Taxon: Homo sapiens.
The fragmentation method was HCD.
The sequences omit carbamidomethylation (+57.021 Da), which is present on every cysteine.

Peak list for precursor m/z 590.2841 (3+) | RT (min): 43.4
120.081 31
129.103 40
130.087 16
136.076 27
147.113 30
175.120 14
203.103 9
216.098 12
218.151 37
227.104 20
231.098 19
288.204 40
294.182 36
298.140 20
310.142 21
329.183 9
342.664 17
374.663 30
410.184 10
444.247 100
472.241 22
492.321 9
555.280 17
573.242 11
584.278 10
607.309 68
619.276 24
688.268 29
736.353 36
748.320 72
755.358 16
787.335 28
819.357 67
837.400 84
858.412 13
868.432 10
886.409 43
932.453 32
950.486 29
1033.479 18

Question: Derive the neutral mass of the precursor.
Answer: From (m/z − 1.00728) × 3 we get 1767.830 Da.

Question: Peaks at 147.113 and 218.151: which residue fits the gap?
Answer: gap=71.038; residue=alanine (A); residue mass=71.037

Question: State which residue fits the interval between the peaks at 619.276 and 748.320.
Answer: The gap comes to 129.044. The residue that fits is glutamate (E), residue mass 129.043.

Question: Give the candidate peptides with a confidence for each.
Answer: {"KDDLM[Oxidation]EALTEYPEAK": "secure, 99%"}

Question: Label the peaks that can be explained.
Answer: y1-H2O = 129.103, y1-NH3 = 130.087, imm. Y = 136.076, y1 = 147.113, internal TE-CO = 203.103, y2 = 218.151, b2-NH3 = 227.104, internal TE = 231.098, internal PEA = 298.140, b5^2 = 310.142, y3-H2O = 329.183, b6^2 = 374.663, b7^2 = 410.184, y4 = 444.247, b4 = 472.241, b5-CH4SO = 555.280, parent-H2O^3 = 584.278, y5 = 607.309, b5 = 619.276, y6 = 736.353, b6 = 748.320, b7-CH4SO = 755.358, b7 = 819.357, y7 = 837.400, y8 = 950.486

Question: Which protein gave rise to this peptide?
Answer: Cyclic nucleotide-gated channel alpha-3 (CNGA3, Q16281), residues 581 to 595.

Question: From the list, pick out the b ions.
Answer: b4, b5, b6 and b7.